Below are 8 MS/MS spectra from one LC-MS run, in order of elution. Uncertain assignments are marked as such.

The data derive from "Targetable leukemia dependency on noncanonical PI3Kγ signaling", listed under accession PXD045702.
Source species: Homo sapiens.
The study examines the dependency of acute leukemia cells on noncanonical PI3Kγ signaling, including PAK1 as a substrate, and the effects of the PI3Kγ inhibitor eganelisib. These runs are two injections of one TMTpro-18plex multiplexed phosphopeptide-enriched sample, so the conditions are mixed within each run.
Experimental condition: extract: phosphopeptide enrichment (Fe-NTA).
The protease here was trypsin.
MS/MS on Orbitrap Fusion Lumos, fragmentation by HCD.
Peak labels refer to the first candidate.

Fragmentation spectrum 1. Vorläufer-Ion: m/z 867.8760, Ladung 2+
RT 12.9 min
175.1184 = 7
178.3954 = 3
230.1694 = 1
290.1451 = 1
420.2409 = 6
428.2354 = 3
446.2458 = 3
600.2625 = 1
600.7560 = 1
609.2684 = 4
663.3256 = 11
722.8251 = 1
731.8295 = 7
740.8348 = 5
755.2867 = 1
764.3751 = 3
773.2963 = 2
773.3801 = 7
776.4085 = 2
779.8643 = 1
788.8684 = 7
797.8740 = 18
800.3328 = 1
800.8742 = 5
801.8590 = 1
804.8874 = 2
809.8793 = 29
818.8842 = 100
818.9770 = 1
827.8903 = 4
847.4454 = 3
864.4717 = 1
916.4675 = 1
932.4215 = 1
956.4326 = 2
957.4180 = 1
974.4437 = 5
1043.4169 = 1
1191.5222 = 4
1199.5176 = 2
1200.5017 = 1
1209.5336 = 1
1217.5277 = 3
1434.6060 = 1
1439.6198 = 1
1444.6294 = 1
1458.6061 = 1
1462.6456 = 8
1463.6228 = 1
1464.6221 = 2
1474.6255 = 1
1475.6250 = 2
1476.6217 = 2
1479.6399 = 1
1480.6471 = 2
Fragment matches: 175.1184 = y1; 290.1451 = y2; 446.2458 = y3; 420.2409 = b1; 663.3256 = b3; 776.4085 = b4; 847.4454 = b5; 428.2354 = y3-H2O; 974.4437 = y8-H3PO4; 1217.5277 = y10-H3PO4; 609.2684 = y10-H3PO4^2+; 916.4675 = b6-H3PO4; 1191.5222 = b8-H3PO4; 1462.6456 = b10-H3PO4; 731.8295 = b10-H3PO4^2+; 818.8842 = parent-H3PO4^2+
Candidate: [+304.2071]-DQDLAS[+79.9663]C[+57.0215]DRDR
Chance of being right: 99%

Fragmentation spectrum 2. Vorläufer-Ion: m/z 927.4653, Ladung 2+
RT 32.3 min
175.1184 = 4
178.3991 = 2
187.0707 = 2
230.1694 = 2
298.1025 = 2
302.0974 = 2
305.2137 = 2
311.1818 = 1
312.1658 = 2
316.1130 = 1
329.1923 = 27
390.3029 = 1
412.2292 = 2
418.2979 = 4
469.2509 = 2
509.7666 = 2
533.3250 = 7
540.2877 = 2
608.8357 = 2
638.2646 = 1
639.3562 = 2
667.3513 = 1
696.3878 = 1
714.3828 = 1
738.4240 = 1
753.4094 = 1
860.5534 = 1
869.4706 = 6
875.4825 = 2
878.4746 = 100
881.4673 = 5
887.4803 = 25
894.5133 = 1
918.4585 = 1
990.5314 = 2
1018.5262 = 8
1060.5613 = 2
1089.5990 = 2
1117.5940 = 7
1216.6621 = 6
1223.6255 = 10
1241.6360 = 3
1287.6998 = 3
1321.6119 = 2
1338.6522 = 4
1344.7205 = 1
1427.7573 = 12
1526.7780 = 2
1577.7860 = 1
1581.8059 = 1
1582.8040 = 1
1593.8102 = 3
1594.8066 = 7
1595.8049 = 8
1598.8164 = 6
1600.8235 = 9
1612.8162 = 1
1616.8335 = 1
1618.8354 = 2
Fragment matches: 175.1184 = y1; 329.1923 = y3; 638.2646 = y6; 1321.6119 = y12; 418.2979 = b1; 533.3250 = b2; 696.3878 = b3; 753.4094 = b4; 881.4673 = b5; 1018.5262 = b6; 1117.5940 = b7; 1216.6621 = b8; 608.8357 = b8^2+; 1287.6998 = b9; 1344.7205 = b10; 311.1818 = y3-H2O; 312.1658 = y3-NH3; 412.2292 = y4-H3PO4; 469.2509 = y5-H3PO4; 540.2877 = y6-H3PO4; 639.3562 = y7-H3PO4; 738.4240 = y8-H3PO4; 875.4825 = y9-H3PO4; 1060.5613 = y11-H3PO4; 1223.6255 = y12-H3PO4; 1338.6522 = y13-H3PO4; 1427.7573 = b11-H3PO4; 714.3828 = b11-H3PO4^2+; 390.3029 = a1; 990.5314 = a6; 1089.5990 = a7; 878.4746 = parent-H3PO4^2+; 918.4585 = parent-H2O^2+; 305.2137 = tag ion
Candidate: [+304.2071]-LDYGQHVVAGT[+79.9663]PGR
Chance of being right: 99%

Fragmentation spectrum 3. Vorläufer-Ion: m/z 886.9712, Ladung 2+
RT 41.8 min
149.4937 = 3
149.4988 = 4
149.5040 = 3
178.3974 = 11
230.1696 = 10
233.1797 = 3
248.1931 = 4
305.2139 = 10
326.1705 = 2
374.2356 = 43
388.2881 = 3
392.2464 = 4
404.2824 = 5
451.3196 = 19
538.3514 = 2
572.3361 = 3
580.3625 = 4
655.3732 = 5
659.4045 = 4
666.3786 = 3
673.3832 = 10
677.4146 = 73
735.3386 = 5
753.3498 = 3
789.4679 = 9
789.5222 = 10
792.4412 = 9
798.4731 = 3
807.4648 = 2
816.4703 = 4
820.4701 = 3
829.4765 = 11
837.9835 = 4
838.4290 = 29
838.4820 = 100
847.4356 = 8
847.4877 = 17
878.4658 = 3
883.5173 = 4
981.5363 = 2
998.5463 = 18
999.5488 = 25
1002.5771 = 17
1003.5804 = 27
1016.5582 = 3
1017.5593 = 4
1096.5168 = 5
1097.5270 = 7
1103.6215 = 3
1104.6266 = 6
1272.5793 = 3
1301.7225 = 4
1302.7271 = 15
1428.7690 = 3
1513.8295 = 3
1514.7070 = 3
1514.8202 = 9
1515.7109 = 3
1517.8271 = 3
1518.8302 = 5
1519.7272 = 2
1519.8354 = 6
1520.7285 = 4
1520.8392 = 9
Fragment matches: 451.3196 = y1; 580.3625 = y2; 677.4146 = y3; 792.4412 = y4; 1002.5771 = y6; 1103.6215 = y7; 1301.7225 = y9; 1096.5168 = b7; 659.4045 = y3-H2O; 572.3361 = b3-H3PO4; 673.3832 = b4-H3PO4; 753.3498 = b4-H2O; 883.5173 = b6-H3PO4; 998.5463 = b7-H3PO4; 837.9835 = parent-H3PO4^2+; 326.1705 = PID internal; 305.2139 = tag ion
Candidate: [+304.2071]-S[+79.9663]PTTPIDPEK[+304.2071]
Chance of being right: 95%

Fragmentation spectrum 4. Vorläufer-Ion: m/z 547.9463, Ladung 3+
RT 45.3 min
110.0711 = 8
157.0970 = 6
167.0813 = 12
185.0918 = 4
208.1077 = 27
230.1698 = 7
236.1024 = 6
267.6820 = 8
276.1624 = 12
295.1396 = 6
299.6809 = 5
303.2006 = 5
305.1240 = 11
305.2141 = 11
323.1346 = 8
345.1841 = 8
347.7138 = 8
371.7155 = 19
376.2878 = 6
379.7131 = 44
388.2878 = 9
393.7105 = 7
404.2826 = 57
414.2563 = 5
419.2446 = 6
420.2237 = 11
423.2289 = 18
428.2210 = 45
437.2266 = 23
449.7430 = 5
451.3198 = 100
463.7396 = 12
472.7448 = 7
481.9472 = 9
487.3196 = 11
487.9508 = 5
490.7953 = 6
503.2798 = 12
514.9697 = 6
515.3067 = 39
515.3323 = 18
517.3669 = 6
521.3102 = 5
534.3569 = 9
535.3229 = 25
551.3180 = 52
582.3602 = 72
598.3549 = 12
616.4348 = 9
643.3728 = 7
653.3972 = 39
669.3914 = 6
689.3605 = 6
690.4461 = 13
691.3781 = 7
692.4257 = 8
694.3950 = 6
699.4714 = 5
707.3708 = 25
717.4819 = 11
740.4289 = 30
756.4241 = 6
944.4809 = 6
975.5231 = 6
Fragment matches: 451.3198 = y1; 582.3602 = y2; 653.3972 = y3; 740.4289 = y4; 419.2446 = y5^2+; 404.2826 = b1; 551.3180 = b2; 487.3196 = b2-CH4SO; 707.3708 = b4-H3PO4; 376.2878 = a1; 305.2141 = tag ion
Candidate: [+304.2071]-VM[+15.9949]SS[+79.9663]PSAMK[+304.2071]
Chance of being right: 80%
Lower-ranked matches: [+304.2071]-VM[+15.9949]S[+79.9663]SPSAMK[+304.2071] (20%)

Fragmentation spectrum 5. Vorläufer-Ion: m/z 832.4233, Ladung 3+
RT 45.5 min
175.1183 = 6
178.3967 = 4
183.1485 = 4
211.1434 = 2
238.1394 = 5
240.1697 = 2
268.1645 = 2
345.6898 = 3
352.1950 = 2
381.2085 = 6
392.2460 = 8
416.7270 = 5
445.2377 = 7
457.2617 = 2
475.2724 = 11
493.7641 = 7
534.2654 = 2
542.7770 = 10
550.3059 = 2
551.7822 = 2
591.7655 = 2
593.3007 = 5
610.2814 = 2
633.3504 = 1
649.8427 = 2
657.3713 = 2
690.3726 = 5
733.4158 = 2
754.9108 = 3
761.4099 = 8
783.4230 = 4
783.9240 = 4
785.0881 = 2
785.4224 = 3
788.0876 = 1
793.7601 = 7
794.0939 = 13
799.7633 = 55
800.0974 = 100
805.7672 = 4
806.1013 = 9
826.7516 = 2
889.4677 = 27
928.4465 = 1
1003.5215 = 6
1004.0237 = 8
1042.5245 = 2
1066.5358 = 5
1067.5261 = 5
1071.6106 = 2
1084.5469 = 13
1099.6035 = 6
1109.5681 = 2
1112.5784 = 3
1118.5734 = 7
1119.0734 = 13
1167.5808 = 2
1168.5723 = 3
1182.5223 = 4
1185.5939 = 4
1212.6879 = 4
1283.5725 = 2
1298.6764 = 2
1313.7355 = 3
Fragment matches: 175.1183 = y1; 475.2724 = y4; 238.1394 = y4^2+; 352.1950 = y6^2+; 1182.5223 = y10; 591.7655 = y10^2+; 1283.5725 = y11; 392.2460 = b1; 633.3504 = b4; 690.3726 = b5; 761.4099 = b6; 889.4677 = b8; 1099.6035 = b10; 1212.6879 = b11; 1313.7355 = b12; 457.2617 = y4-H2O; 1084.5469 = y10-H3PO4; 542.7770 = y10-H3PO4^2+; 1185.5939 = y11-H3PO4; 593.3007 = y11-H3PO4^2+; 1298.6764 = y12-H3PO4; 649.8427 = y12-H3PO4^2+; 754.9108 = y14-H3PO4^2+; 783.4230 = y15-H3PO4^2+; 1003.5215 = y21-H3PO4^2+; 733.4158 = a6; 1071.6106 = a10; 799.7633 = parent-H3PO4^3+; 826.7516 = parent-NH3^3+; 183.1485 = PL-CO internal; 211.1434 = PL internal; 268.1645 = GPL internal; 783.9240 = y15-H3PO4^2+ iso1; 800.0974 = parent-H3PO4^3+ iso1; 1004.0237 = y21-H3PO4^2+ iso1
Candidate: [+304.2071]-SPSGGAAGPLLTPS[+79.9663]QSLDGSRR
Chance of being right: 50%
Lower-ranked matches: [+304.2071]-SPSGGAAGPLLTPSQS[+79.9663]LDGSRR (45%)

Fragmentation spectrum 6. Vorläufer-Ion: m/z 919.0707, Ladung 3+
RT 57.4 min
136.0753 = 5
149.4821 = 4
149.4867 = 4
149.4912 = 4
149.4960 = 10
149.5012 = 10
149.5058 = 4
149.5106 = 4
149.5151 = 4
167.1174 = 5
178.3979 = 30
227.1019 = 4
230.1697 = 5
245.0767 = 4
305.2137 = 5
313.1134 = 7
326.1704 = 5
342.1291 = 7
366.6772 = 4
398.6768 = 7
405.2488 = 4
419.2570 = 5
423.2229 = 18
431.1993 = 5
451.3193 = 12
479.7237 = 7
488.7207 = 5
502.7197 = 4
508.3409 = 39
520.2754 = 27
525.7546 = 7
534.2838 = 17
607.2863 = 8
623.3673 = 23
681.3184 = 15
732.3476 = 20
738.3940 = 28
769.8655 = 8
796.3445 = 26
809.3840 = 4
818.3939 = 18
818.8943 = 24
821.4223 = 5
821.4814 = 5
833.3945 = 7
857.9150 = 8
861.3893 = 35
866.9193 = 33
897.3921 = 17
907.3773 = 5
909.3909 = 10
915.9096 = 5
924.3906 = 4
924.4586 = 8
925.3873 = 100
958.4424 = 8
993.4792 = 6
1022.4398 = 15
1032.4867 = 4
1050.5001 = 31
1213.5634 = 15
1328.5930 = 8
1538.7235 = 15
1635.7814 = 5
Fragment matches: 451.3193 = y1; 508.3409 = y2; 623.3673 = y3; 738.3940 = y4; 924.4586 = y6; 915.9096 = y14^2+; 419.2570 = b1; 534.2838 = b2; 681.3184 = b3; 796.3445 = b4; 925.3873 = b5; 1022.4398 = b6; 993.4792 = y7-H3PO4; 1050.5001 = y8-H3PO4; 525.7546 = y8-H3PO4^2+; 1213.5634 = y9-H3PO4; 607.2863 = y9-H3PO4^2+; 1328.5930 = y10-H3PO4; 1538.7235 = y12-H3PO4; 769.8655 = y12-H3PO4^2+; 1635.7814 = y13-H3PO4; 818.3939 = y13-H3PO4^2+; 866.9193 = y14-H3PO4^2+; 732.3476 = b4-CH4SO; 861.3893 = b5-CH4SO; 907.3773 = b5-H2O; 958.4424 = b6-CH4SO; 897.3921 = a5; 227.1019 = EP internal; 245.0767 = DE internal; 326.1704 = PLD internal; 342.1291 = DEP internal; 405.2488 = PPPL internal; 423.2229 = PPLD internal; 520.2754 = PPPLD internal; 136.0753 = Y immonium; 305.2137 = tag ion; 818.8943 = y13-H3PO4^2+ iso1
Candidate: [+304.2071]-NDM[+15.9949]DEPPPLDYGS[+79.9663]GEDDGK[+304.2071]
Chance of being right: 99%

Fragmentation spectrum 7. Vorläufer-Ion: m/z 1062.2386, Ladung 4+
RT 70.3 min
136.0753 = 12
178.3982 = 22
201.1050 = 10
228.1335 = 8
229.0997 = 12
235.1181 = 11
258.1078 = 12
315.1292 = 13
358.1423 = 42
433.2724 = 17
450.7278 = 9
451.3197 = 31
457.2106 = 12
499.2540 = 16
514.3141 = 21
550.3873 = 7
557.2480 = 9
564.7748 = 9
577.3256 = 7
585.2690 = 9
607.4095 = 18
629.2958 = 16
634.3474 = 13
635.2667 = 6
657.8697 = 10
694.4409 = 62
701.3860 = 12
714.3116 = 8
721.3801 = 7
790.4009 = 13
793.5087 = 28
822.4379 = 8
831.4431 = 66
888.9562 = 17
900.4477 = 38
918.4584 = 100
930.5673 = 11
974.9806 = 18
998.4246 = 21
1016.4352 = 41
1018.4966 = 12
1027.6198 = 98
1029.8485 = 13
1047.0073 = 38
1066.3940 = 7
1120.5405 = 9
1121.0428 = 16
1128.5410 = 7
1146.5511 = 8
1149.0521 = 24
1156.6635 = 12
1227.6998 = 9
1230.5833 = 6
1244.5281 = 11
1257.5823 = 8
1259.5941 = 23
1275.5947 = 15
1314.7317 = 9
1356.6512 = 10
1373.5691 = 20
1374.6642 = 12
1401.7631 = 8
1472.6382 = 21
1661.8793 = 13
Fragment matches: 451.3197 = y1; 550.3873 = y2; 607.4095 = y3; 694.4409 = y4; 793.5087 = y5; 930.5673 = y6; 1027.6198 = y7; 514.3141 = y7^2+; 1156.6635 = y8; 1227.6998 = y9; 1314.7317 = y10; 657.8697 = y10^2+; 1401.7631 = y11; 701.3860 = y11^2+; 1661.8793 = y13; 831.4431 = y13^2+; 888.9562 = y14^2+; 974.9806 = y16^2+; 1018.4966 = y17^2+; 1047.0073 = y18^2+; 1120.5405 = y19^2+; 1149.0521 = y20^2+; 1230.5833 = y21^2+; 433.2724 = b1; 577.3256 = b3; 634.3474 = b4; 721.3801 = b5; 1016.4352 = b7; 1244.5281 = b9; 1373.5691 = b10; 1472.6382 = b11; 822.4379 = y13-H2O^2+; 790.4009 = b6-H3PO4; 918.4584 = b7-H3PO4; 998.4246 = b7-H2O; 1146.5511 = b9-H3PO4; 1275.5947 = b10-H3PO4; 1374.6642 = b11-H3PO4; 201.1050 = PM-CO internal; 228.1335 = VQ internal; 229.0997 = PM internal; 235.1181 = PH internal; 258.1078 = QE internal; 315.1292 = QEG internal; 358.1423 = PME internal; 457.2106 = PMEV internal; 585.2690 = PMEVQ internal; 635.2667 = PYSSAE internal; 714.3116 = PMEVQE internal; 136.0753 = Y immonium; 1121.0428 = y19^2+ iso1
Candidate: [+304.2071]-QGSGSS[+79.9663]QPMEVQEGYGFGSGDDPYSSAEPHVSGVK[+304.2071]
Chance of being right: 70%
Lower-ranked matches: [+304.2071]-QGSGS[+79.9663]SQPMEVQEGYGFGSGDDPYSSAEPHVSGVK[+304.2071] (30%)

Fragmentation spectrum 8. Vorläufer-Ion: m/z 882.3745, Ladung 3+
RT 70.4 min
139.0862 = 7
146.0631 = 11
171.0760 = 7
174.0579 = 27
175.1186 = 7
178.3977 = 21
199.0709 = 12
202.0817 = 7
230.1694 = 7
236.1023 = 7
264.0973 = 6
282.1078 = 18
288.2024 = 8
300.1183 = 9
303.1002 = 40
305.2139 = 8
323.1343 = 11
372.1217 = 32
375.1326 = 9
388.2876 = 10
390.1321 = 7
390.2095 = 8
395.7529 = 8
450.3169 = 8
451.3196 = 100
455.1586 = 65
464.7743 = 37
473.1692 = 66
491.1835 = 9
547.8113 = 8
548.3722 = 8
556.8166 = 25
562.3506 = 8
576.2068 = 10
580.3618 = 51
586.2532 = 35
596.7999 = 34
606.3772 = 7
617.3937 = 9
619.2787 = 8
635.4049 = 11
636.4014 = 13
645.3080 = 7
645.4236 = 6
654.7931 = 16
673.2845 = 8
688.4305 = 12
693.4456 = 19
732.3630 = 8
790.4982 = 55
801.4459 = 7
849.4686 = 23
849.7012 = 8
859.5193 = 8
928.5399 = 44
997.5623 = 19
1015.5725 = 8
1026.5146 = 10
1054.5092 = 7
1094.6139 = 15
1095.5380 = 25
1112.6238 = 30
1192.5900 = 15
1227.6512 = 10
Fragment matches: 451.3196 = y1; 580.3618 = y2; 693.4456 = y3; 790.4982 = y4; 395.7529 = y4^2+; 654.7931 = y8^2+; 174.0579 = b1; 303.1002 = b2; 390.1321 = b3; 491.1835 = b4; 562.3506 = y2-H2O; 859.5193 = y5-H3PO4; 1026.5146 = y6-H3PO4; 372.1217 = b3-H2O; 473.1692 = b4-H2O; 586.2532 = b5-H2O; 673.2845 = b6-H2O; 146.0631 = a1; 202.0817 = SN internal; 282.1078 = DPS-H2O internal; 300.1183 = DPS internal; 375.1326 = MQD internal; 305.2139 = tag ion
Candidate: [+42.0106]-MESTLSASNMQDPSS[+79.9663]S[+79.9663]PLEK[+304.2071]
Chance of being right: 80%
Lower-ranked matches: [+42.0106]-MESTLSASNMQDPS[+79.9663]SS[+79.9663]PLEK[+304.2071] (15%)